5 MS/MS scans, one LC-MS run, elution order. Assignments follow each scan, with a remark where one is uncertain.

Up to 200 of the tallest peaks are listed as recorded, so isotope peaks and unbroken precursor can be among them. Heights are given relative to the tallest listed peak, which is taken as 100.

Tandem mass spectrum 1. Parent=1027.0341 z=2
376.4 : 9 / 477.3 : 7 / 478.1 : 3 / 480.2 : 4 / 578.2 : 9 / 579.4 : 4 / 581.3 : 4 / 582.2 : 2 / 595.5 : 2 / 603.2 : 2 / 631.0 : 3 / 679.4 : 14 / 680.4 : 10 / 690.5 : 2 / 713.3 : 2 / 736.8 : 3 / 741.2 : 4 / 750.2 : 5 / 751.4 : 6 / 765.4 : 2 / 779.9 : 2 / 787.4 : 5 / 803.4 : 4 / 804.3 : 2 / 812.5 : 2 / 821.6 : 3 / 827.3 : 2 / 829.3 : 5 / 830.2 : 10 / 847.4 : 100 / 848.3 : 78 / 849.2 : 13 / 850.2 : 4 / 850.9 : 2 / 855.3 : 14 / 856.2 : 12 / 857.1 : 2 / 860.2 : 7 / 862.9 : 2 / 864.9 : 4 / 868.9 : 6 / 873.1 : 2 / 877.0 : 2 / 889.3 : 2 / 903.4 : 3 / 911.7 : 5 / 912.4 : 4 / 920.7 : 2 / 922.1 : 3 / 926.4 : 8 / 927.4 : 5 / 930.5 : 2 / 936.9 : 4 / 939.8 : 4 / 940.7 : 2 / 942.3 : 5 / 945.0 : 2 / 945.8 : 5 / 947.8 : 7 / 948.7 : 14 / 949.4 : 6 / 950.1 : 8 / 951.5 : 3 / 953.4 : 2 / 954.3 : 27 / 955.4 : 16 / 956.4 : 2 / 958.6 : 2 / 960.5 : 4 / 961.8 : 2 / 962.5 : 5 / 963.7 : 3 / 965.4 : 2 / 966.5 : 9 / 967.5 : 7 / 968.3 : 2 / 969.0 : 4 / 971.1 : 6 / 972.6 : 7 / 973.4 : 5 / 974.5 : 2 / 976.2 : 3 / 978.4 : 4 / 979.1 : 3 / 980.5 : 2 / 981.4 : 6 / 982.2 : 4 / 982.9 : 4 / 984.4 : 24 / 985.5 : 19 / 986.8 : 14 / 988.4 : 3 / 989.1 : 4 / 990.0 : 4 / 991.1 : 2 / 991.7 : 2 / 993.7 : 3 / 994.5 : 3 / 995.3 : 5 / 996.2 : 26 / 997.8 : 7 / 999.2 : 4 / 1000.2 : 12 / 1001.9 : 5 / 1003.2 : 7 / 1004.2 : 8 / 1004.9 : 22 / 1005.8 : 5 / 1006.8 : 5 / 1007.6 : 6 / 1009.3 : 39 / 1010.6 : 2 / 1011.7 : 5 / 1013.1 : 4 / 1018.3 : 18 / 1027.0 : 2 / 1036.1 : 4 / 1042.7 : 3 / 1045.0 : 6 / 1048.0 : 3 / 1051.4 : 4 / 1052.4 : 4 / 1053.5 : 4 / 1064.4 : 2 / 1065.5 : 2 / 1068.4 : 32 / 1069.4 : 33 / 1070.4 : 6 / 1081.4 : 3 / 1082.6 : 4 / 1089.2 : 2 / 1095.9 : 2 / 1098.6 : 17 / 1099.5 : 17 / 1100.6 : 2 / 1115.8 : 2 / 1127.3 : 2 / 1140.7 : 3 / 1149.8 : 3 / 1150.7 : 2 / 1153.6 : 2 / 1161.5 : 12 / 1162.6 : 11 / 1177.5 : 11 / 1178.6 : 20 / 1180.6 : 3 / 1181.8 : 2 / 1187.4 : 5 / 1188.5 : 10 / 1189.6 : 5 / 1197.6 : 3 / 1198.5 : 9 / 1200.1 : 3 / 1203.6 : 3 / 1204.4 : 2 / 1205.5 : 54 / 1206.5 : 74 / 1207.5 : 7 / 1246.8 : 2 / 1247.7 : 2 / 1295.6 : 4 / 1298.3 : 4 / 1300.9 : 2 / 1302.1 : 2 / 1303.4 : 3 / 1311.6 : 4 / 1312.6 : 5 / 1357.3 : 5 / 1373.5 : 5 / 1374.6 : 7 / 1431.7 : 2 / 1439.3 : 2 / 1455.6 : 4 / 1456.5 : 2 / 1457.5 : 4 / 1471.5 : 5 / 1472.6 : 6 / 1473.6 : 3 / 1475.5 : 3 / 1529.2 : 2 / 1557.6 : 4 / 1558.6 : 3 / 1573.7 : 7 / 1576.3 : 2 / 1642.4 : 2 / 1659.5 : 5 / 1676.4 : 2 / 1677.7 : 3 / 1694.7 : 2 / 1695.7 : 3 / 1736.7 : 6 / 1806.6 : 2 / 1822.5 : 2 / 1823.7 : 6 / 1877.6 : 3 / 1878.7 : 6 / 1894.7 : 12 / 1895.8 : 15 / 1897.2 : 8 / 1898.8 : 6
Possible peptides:
1. [TMT6plex]-SYTC[Carbamidomethyl]NVN[Deamidated]HPATTTK[TMT6plex] | 80%
2. [TMT6plex]-SYTC[Carbamidomethyl]NVNHPATTTK[TMT6plex] via the M+1 peak | 5%
3. anything else | 15%
The extra dalton could be deamidation or an isotope peak.
Ion assignments under the best match:
376.4 y1
477.3 y2
478.1 y2 iso1
480.2 b2
578.2 y3
581.3 b3
582.2 b3 iso1
679.4 y4
713.3 a4
741.2 b4
847.4 y6
855.3 b5
926.4 a6
954.3 b6
955.4 b6 iso1
966.5 y7-18
984.4 y7
985.5 y7 iso1
1051.4 b7-18
1052.4 b7-17
1069.4 b7
1070.4 b7 iso1
1099.5 y8
1100.6 y8 iso1
1188.5 b8-18
1189.6 b8-18 iso1
1198.5 y9
1206.5 b8
1207.5 b8 iso1
1295.6 y10-17
1312.6 y10
1374.6 b10
1472.6 y11
1473.6 y11 iso1
1475.5 b11
1573.7 y12
1677.7 b13
1736.7 y13

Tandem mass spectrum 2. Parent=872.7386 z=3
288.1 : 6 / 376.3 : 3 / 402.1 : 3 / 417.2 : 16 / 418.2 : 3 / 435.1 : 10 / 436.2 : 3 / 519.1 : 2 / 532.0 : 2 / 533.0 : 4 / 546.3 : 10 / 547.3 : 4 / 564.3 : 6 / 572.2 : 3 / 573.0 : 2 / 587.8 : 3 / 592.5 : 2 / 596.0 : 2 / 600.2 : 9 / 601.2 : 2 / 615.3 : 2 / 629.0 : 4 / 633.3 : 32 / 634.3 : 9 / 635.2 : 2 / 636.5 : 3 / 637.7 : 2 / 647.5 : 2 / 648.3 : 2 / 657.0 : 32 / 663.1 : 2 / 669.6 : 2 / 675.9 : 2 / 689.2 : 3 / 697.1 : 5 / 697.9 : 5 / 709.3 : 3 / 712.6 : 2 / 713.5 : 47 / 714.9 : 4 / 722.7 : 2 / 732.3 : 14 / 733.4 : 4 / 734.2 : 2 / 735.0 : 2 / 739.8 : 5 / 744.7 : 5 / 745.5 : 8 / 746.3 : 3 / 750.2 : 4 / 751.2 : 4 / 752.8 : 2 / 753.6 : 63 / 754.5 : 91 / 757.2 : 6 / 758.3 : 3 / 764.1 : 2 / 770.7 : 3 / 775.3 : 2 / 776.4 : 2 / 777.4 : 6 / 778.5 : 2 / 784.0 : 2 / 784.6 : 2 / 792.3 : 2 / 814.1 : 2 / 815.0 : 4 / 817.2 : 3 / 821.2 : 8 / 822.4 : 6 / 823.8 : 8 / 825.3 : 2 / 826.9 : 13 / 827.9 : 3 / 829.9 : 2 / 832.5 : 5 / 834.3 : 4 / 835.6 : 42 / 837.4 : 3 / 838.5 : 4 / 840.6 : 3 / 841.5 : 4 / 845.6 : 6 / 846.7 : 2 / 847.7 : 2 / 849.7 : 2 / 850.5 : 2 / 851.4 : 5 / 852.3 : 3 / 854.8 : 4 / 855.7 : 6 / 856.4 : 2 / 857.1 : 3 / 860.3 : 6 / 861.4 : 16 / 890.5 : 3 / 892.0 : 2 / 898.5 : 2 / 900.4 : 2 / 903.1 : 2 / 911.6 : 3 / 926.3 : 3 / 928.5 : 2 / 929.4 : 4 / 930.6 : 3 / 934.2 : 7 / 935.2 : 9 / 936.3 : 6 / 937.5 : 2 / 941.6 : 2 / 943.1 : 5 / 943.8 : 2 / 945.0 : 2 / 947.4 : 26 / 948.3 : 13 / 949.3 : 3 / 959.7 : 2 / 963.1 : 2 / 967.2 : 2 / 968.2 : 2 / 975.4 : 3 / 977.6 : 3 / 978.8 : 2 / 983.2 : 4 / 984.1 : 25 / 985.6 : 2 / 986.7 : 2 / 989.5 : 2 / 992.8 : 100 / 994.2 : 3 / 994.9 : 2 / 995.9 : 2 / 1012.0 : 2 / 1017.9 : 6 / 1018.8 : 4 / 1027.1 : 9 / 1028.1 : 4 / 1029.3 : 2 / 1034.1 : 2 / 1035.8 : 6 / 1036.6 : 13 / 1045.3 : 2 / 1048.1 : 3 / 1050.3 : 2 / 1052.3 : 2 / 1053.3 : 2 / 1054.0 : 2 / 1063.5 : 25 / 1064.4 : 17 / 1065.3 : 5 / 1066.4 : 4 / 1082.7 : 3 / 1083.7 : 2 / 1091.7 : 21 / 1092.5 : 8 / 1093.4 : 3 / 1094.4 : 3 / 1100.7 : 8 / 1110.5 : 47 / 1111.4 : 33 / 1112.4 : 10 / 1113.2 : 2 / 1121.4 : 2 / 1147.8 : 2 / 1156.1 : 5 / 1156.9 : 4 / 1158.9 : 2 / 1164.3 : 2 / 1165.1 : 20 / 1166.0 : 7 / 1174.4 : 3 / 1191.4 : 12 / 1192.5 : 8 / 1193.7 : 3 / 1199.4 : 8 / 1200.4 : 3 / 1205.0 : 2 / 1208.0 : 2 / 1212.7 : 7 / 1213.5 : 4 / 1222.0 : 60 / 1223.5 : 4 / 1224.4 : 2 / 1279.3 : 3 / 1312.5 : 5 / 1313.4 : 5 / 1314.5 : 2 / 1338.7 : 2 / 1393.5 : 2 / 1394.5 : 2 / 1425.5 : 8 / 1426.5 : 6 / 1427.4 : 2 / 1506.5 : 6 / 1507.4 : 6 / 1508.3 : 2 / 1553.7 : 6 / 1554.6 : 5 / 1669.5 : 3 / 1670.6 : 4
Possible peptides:
1. [TMT6plex]-GDFSN[Deamidated]ANNNDNIYSQVSEELR | 25%
2. [TMT6plex]-GDFSNANNN[Deamidated]DNIYSQVSEELR | 15%
3. [TMT6plex]-GDFSNAN[Deamidated]NNDNIYSQVSEELR | 15%
4. [TMT6plex]-GDFSNANN[Deamidated]NDNIYSQVSEELR | 15%
5. anything else | 30%
Too few site-determining ions to place the modification firmly.
Ion assignments under the best match:
288.1 y2
402.1 b2
417.2 y3
418.2 y3 iso1
546.3 y4
547.3 y4 iso1
633.3 y5
634.3 y5 iso1
732.3 y6
753.6 b12^2+
835.6 b13^2+
929.4 y8-18
930.6 y8-18 iso1
947.4 y8
948.3 y8 iso1
992.8 b16^2+
1027.1 b17-18^2+
1100.7 b18^2+
1110.5 y9
1111.4 y9 iso1
1165.1 b19^2+
1222.0 b20^2+
1223.5 y10
1224.4 y10 iso1
1393.5 b11
1506.5 b12
1507.4 b12 iso1

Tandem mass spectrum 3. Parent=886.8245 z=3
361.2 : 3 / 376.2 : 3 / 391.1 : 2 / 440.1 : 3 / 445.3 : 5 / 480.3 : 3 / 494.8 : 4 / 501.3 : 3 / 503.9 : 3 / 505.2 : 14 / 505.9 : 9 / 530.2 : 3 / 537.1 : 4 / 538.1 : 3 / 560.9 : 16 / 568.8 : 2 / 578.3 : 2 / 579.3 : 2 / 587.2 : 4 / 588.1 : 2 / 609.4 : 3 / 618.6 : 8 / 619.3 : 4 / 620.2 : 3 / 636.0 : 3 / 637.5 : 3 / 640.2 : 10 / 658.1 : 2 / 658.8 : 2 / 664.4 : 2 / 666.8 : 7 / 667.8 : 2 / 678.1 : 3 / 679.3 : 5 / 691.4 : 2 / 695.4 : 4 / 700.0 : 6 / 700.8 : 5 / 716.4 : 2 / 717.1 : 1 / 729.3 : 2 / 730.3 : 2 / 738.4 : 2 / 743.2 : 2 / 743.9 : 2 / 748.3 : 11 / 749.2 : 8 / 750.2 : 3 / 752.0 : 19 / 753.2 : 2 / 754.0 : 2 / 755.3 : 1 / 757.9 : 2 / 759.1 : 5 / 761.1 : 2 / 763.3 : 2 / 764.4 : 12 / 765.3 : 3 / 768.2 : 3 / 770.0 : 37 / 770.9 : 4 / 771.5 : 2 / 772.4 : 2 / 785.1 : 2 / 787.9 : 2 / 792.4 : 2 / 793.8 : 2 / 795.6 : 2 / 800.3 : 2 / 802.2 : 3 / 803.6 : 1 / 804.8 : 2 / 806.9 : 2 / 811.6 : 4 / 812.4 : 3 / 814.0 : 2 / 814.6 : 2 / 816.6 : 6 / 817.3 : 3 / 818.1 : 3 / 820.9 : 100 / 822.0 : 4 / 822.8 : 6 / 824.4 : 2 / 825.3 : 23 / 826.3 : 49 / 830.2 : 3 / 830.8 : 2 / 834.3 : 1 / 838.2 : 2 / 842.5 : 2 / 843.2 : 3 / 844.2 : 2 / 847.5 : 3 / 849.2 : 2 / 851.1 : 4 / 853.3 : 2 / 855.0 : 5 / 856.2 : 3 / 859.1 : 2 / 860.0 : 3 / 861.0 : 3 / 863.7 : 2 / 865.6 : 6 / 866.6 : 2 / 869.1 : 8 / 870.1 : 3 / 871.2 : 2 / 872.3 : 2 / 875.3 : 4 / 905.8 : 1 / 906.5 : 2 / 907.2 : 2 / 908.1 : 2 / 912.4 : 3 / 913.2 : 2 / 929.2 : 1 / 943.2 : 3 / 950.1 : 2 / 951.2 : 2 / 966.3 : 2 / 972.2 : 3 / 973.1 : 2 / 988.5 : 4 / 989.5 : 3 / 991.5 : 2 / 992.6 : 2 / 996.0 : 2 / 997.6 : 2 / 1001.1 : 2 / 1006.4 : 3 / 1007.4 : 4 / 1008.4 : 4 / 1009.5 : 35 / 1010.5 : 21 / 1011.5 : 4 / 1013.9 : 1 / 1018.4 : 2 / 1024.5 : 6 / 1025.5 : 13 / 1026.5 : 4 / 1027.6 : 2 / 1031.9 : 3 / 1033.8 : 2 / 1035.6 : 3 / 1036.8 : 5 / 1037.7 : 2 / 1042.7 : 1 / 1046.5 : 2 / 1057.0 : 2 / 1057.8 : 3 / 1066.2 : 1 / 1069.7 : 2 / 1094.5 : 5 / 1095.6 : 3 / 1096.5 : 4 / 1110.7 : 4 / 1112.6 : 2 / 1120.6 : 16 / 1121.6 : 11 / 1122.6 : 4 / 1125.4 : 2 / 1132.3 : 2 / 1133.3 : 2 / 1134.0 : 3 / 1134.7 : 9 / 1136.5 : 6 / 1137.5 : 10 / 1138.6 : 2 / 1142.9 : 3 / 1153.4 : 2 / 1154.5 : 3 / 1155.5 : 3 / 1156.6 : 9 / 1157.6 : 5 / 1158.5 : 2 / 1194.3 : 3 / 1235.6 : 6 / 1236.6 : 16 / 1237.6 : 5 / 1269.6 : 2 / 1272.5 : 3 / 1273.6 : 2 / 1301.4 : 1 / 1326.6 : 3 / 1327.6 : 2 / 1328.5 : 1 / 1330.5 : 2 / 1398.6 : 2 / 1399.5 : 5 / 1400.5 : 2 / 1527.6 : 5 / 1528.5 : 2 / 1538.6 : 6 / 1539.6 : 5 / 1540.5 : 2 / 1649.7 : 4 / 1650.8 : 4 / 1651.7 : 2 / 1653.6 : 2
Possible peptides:
1. [TMT6plex]-LHLAGVSVNPN[Deamidated]GLFPPVEFPAPR | 98%
Ion assignments:
440.1 y4
480.3 b2
505.2 y9^2+
560.9 b9^2+
587.2 y5
588.1 y5 iso1
716.4 y6
752.0 b13^2+
770.0 y14^2+
825.3 b14^2+
912.4 y8
1009.5 y9
1010.5 y9 iso1
1120.6 b9
1121.6 b9 iso1
1156.6 y10
1157.6 y10 iso1
1269.6 y11
1326.6 y12
1327.6 y12 iso1

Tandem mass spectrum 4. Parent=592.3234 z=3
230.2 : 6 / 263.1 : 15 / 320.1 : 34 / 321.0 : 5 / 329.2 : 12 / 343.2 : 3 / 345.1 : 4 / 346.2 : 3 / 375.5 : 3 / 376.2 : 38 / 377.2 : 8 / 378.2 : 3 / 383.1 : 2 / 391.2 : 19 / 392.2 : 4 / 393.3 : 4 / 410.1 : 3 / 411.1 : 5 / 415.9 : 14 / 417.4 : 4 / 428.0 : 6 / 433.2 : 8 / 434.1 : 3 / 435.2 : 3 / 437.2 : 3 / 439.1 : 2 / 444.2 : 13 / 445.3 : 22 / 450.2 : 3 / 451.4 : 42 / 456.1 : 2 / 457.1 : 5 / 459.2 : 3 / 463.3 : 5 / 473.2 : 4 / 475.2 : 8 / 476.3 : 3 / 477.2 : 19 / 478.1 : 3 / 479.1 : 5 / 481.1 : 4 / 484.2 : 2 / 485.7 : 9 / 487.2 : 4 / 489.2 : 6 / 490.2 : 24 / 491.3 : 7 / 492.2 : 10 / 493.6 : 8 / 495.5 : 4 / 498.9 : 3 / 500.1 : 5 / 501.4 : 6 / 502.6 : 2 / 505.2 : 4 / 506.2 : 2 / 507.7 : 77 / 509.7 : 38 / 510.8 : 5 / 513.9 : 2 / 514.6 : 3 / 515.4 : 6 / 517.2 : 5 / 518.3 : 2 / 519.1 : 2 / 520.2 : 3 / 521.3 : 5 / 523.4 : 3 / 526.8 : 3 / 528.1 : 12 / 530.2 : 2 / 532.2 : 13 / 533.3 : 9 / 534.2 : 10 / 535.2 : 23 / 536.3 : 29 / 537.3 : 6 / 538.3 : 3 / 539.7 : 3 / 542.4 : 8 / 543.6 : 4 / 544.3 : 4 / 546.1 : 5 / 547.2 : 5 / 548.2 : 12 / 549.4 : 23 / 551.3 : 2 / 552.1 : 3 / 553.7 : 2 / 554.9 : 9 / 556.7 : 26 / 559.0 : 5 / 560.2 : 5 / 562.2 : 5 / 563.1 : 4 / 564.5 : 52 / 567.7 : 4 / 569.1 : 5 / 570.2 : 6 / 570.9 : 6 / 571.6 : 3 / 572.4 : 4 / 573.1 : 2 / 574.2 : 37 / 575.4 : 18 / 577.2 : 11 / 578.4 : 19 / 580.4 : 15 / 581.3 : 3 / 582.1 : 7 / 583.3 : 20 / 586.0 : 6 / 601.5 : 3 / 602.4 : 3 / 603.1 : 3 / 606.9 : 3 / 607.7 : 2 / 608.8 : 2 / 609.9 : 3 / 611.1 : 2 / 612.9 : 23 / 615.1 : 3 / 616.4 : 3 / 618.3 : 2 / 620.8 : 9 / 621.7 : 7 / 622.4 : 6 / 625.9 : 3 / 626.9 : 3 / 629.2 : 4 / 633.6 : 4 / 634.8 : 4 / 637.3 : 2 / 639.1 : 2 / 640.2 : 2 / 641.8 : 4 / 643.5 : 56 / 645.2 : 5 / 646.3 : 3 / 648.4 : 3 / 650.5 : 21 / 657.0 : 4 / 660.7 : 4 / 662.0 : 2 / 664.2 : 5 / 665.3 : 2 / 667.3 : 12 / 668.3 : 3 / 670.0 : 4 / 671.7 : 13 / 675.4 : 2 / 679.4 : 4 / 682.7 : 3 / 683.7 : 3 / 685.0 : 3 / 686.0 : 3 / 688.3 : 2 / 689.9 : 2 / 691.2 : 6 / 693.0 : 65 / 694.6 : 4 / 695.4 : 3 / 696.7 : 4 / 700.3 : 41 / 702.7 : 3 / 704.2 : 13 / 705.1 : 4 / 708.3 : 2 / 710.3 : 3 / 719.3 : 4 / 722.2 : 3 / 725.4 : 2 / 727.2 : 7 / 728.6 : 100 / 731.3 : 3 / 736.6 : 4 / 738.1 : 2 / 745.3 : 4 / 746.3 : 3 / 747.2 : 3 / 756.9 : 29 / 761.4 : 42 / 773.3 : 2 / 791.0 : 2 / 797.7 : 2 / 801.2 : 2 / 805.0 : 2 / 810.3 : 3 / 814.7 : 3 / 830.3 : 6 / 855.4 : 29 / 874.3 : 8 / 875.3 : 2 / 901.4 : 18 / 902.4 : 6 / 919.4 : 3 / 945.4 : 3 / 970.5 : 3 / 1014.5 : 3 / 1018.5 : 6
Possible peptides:
1. [TMT6plex]-IPNIYAIGDVVAGPM[Oxidation] | 70%
2. [TMT6plex]-IPNIYAIGDVVAGP[Oxidation]M | 15%
Too few site-determining ions to place the modification firmly.
Ion assignments under the best match:
263.1 y2
320.1 y3
391.2 y4
392.2 y4 iso1
490.2 y5
491.3 y5 iso1
507.7 b7^2+
536.3 b8^2+ or b3-18
643.5 b10^2+
650.5 b4-17
667.3 b4
668.3 b4 iso1
693.0 b11^2+
704.2 y7
705.1 y7 iso1
728.6 b12^2+
756.9 b13^2+
761.4 y8
874.3 y9
875.3 y9 iso1
901.4 b6
902.4 b6 iso1

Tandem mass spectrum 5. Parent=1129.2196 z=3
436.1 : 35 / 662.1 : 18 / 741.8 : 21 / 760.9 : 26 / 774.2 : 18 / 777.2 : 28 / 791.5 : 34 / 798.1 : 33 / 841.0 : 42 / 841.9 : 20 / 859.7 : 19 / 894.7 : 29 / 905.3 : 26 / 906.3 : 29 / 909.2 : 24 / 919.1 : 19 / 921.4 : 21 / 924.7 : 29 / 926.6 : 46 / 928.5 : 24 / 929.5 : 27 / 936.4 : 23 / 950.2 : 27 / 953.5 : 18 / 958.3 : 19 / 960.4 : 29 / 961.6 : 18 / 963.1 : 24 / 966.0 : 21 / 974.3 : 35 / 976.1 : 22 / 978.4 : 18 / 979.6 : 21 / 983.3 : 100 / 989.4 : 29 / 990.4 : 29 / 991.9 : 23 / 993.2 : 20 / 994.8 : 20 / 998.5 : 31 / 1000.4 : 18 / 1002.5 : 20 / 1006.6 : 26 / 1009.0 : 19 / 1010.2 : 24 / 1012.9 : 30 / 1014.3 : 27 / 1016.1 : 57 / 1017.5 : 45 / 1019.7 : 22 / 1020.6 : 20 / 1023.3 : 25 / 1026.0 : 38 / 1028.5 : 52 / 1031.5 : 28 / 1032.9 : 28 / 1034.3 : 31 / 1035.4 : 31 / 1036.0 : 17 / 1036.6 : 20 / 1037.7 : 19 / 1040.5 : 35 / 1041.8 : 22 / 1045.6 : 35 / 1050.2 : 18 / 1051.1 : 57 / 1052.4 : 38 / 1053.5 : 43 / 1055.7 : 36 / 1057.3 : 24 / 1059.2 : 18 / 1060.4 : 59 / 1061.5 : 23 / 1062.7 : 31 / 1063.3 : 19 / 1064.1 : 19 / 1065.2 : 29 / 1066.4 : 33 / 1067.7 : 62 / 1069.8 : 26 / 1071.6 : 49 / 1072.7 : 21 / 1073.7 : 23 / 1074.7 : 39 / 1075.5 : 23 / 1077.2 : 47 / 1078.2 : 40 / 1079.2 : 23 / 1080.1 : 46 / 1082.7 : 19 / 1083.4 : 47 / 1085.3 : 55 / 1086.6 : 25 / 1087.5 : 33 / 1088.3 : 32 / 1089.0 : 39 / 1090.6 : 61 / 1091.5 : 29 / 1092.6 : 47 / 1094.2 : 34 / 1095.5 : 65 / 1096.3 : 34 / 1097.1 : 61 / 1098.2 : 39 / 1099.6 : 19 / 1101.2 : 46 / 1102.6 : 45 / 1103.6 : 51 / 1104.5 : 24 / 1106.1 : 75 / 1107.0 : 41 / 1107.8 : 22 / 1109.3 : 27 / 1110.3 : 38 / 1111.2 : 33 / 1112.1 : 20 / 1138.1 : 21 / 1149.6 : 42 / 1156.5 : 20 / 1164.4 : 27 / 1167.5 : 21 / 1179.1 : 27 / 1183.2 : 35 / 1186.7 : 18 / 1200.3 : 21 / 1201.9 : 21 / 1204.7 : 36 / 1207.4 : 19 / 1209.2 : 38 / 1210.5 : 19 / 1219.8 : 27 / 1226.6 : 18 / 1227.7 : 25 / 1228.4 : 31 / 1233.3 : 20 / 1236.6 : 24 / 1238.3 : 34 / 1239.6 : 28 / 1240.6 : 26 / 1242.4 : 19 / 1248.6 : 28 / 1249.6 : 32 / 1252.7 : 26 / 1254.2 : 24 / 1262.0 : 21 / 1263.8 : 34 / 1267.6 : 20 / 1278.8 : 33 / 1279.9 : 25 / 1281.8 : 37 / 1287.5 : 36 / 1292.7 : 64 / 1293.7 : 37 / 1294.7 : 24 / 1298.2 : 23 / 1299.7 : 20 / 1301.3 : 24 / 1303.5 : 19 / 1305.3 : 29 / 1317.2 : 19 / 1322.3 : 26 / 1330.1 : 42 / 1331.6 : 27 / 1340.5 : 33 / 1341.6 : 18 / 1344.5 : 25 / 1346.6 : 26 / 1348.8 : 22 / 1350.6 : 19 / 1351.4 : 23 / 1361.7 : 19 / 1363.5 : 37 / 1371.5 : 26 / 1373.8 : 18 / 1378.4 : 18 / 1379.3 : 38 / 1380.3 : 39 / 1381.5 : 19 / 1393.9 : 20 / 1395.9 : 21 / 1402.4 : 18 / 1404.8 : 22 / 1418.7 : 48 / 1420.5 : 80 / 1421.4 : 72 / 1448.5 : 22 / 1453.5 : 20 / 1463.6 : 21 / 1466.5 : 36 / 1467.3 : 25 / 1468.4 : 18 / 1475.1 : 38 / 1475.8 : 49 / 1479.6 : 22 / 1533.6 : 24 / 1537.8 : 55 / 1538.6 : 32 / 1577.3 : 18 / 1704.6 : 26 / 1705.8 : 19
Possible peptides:
1. [TMT6plex]-NTESLFEELSSAGSGLIGDVDEGADLLGM[Oxidation]GR via the M+1 peak | 90%
Ion assignments:
436.1 y4
905.3 y9
921.4 b6
924.7 y19^2+
926.6 b16^2+
983.3 b17^2+
1034.3 y10
1103.6 y23^2+
1149.6 y11
1248.6 y12
1292.7 b9
1293.7 b9 iso1
1363.5 y13
1418.7 b26^2+
1420.5 y14
1421.4 y14 iso1
1475.1 b27^2+
1537.8 b12
1538.6 b12 iso1
1577.3 b29^2+

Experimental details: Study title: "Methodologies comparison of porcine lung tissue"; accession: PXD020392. Sample organism: Sus scrofa domesticus. Sample details: material: lung tissue; tmt mix: control and hydrogen sulfide inhalation lung samples; fraction: fraction 4. The peptides result from digestion with trypsin. The peptide ions were fragmented by CID; the mass spectrometer was Orbitrap Fusion Lumos. The fragment scans are low resolution (about ±0.5 m/z).